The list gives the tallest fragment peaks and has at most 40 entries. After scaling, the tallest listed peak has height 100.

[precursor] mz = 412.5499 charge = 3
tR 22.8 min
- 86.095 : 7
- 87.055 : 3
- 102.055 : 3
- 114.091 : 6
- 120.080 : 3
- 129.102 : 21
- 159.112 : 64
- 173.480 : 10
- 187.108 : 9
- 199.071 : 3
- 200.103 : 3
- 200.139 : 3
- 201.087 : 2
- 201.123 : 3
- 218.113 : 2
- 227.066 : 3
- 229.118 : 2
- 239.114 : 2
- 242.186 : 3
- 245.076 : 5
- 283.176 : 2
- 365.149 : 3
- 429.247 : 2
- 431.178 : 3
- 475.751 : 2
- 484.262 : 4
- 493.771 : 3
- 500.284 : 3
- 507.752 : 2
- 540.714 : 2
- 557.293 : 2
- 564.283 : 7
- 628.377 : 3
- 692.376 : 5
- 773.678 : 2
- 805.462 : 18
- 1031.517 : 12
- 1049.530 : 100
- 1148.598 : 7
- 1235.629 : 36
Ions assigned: 218.113 = y2, 365.149 = y3, 564.283 = y5, 692.376 = y6, 805.462 = y7, 1049.530 = y9, 1148.598 = y10, 187.108 = b2, 431.178 = b4, 200.103 = y2-H2O, 201.087 = y2-NH3, 429.247 = y4-CH4SO, 500.284 = y5-CH4SO, 628.377 = y6-CH4SO, 1031.517 = y9-H2O, 159.112 = a2, 1235.629 = precursor, 200.139 = KA internal, 201.123 = VE-CO internal, 227.066 = ED-H2O internal, 229.118 = VE internal, 242.186 = IK internal, 245.076 = ED internal, 86.095 = imm. L/I, 102.055 = imm. E
Peptide call: SVEDIKAKM[+15.9949]QA
Confidence in the match: almost certain, 99%
Lower-ranked matches: nothing close
Modified residues: oxidation on M9; Formula: C51H90N14O19S; Monoisotopic mass: 1234.6227 Da; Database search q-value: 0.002; Source protein: Nucleophosmin (NPM1, P06748); Protein positions: 243-253; Taxon: Homo sapiens

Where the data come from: Derived from Homo sapiens. Recorded for this sample: run type: fraction series; strain: SK-N-MC expressing HLA-A*02:01; material: cells; health: Ewing sarcoma; treatment: untreated; extract: HLA class I peptides (bb7.2 immunoprecipitation); fraction: 3. Digestion protocol: none (no protease). MS/MS acquired on Orbitrap Fusion.